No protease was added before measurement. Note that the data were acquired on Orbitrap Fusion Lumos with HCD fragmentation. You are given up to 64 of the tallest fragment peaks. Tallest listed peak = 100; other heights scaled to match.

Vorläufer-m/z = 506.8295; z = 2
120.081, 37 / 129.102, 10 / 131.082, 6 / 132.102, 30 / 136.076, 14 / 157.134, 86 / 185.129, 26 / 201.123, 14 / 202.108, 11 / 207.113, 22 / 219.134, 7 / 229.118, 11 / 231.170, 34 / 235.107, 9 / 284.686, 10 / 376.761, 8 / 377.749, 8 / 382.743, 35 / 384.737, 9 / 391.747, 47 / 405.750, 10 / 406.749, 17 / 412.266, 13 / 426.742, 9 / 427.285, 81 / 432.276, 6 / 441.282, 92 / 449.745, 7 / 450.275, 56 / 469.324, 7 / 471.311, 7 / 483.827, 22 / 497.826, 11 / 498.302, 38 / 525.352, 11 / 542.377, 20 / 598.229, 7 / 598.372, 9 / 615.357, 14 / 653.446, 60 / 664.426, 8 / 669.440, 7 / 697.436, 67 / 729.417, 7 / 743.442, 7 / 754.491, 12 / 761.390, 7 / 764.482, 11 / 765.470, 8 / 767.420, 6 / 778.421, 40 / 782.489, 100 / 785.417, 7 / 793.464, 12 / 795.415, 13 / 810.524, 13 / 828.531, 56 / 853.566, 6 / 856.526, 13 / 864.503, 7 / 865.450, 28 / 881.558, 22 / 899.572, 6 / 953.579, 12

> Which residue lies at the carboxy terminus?
L/I (leucine or isoleucine).

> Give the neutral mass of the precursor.
1011.644 Da, where the mass equals 2 times (m/z − 1.00728).

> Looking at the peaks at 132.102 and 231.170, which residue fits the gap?
The match is valine (V): gap 99.068, residue mass 99.068.

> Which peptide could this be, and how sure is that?
AIARLKEVL
Confidence in the match: 99%
Could also be: nothing close

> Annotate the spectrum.
b7 at 782.489 | b8²⁺ at 441.282 | a2 at 157.134 | b6 at 653.446 | y7 at 828.531 | b7²⁺ at 391.747 | b7-H2O²⁺ at 382.743 | y2 at 231.170 | y1 at 132.102 | b2 at 185.129 | b8 at 881.558 | internal-EV-CO at 201.123 | y7-H2O at 810.524 | b4 at 412.266 | a7 at 754.491 | internal-EV at 229.118 | precursor-H2O²⁺ at 497.826 | b5 at 525.352 | b7-H2O at 764.482 | b7-NH3 at 765.470 | internal-ARLK at 469.324 | y8²⁺ at 471.311 | b8-H2O²⁺ at 432.276 | a8 at 853.566